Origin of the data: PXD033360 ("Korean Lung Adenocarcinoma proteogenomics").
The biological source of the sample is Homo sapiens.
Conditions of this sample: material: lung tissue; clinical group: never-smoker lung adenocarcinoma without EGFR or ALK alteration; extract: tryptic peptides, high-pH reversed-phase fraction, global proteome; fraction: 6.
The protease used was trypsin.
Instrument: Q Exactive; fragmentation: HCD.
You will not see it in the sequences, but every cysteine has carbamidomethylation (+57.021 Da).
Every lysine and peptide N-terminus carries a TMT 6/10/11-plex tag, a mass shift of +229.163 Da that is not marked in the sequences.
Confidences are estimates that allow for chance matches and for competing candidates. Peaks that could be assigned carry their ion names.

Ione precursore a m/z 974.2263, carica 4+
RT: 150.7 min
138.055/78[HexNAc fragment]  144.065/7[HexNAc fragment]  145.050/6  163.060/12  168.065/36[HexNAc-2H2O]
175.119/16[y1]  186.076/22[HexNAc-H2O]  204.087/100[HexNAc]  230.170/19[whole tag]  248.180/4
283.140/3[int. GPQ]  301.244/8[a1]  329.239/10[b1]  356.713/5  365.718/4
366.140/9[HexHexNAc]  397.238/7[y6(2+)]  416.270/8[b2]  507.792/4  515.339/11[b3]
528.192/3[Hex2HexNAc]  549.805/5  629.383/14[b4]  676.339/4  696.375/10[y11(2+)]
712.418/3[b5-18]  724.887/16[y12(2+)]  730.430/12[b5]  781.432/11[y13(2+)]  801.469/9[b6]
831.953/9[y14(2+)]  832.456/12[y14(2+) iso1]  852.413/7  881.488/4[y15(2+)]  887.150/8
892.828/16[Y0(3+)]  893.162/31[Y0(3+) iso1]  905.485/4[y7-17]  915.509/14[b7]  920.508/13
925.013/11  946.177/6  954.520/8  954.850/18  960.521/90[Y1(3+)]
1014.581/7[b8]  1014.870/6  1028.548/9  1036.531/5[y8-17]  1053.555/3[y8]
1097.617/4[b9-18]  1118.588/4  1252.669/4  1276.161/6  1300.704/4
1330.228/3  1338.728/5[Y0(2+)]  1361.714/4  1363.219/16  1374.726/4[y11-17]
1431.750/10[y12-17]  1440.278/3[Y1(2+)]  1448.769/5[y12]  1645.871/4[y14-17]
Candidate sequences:
1) VSVNTAN[Glycan:HexNAc2Hex5]VTLGPQLMEVTVYRR picked at isotope +1 - 0.90
Elemental formula: C160[13C]4H275N34[15N]O70S
Calculated monoisotopic mass: 3891.8860 Da
Matched intensity: 79%
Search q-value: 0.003
Source protein: Transmembrane glycoprotein NMB (GPNMB, Q14956)
Location: 194-215
Taxon: Homo sapiens
Residues the ladder does not order: P12-L14, M15-E16, V17-R21